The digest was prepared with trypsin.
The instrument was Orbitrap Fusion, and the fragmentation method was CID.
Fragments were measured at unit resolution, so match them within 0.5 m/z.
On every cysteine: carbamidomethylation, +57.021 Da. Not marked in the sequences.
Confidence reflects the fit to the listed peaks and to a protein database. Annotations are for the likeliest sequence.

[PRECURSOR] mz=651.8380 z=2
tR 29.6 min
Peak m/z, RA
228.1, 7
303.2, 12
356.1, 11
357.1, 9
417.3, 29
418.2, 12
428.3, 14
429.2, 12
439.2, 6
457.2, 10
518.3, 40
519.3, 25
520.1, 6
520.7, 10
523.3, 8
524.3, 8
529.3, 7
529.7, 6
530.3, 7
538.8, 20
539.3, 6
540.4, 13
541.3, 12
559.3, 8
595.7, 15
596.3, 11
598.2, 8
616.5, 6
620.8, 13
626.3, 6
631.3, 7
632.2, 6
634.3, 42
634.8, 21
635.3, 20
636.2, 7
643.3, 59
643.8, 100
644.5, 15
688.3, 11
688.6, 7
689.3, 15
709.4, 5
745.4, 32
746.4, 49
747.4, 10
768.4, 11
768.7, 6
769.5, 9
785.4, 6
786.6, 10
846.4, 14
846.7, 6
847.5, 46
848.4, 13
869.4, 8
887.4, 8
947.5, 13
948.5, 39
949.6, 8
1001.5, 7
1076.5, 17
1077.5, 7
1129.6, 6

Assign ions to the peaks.
303.2 y2+, 417.3 y3+, 518.3 y4+, 631.3 y5+, 688.3 y6+, 745.4 y7+, 846.4 y8+, 947.5 y9+, 228.1 b2+, 356.1 b3+, 457.2 b4+, 785.4 b8+, 529.3 y10-H2O++, 439.2 b4-H2O+, 540.4 b5-H2O+, 598.2 b6-NH3+, 768.4 b8-NH3+, 869.4 b9-NH3+, 530.3 a5+, 643.3 precursor-H2O++

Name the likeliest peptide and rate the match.
INQTTGGLTNQR
Posterior probability: 99%
Other candidates: -

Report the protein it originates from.
RNA helicase (AB1Y20_014677, A0AB34IDK0), residues 413 to 424.

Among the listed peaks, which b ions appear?
b2, b3, b4 and b8.

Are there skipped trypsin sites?
No, none.

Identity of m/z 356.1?
m/z 356.1: b3+, the first 3 residues (INQ), charge 1+.